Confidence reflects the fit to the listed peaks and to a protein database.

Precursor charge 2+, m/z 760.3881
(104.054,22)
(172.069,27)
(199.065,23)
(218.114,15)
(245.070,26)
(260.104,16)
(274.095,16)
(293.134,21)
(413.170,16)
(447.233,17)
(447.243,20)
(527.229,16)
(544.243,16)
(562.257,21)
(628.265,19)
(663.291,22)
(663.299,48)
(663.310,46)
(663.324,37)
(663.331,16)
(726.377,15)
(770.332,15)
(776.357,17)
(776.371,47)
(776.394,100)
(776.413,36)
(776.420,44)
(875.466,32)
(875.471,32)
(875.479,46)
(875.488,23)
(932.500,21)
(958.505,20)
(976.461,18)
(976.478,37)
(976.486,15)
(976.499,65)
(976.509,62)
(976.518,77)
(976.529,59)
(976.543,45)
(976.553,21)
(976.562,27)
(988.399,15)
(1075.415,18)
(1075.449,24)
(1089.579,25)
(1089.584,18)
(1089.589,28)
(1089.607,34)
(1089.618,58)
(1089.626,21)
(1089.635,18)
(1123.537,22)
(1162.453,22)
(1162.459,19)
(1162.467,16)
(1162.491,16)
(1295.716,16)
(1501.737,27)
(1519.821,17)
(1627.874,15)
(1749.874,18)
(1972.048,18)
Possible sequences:
#1 GNMQLTVLTDRSQG, 0.99
Modified residues: none; Formula: C61H106N20O23S; Theoretical neutral mass: 1518.7460 Da; Error: +10.3 ppm; Explained intensity: 25%; Cleavages seen: 8 of 13; Source protein: Lysosomal alpha-mannosidase (MAN2B1, O00754)
Peak identities: y(4) (447.233) | y(5) (562.257) | y(6) (663.310) | y(7) (776.394) | y(8) (875.466) | y(9) (976.509) | y(10) (1089.589) | b(2) (172.069) | b(5) (544.243) | b(9) (958.505) | b(4)-H2O (413.170) | b(5)-NH3 (527.229) | b(6)-NH3 (628.265) | b(7)-H2O (726.377) | imm(M) (104.054)

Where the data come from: Taxon: Homo sapiens. Recorded for this sample: run type: fraction series; strain: IHW09060; material: HLA-homozygous B lymphoblastoid cells; medium: RPMI with 15% fetal bovine serum and sodium pyruvate; extract: HLA-DQ-bound peptides (SPVL3 antibody affinity eluate); fraction: RP-HPLC fraction 20. Which protease was used? None; the peptides were measured undigested. Note that the instrument was TripleTOF 5600.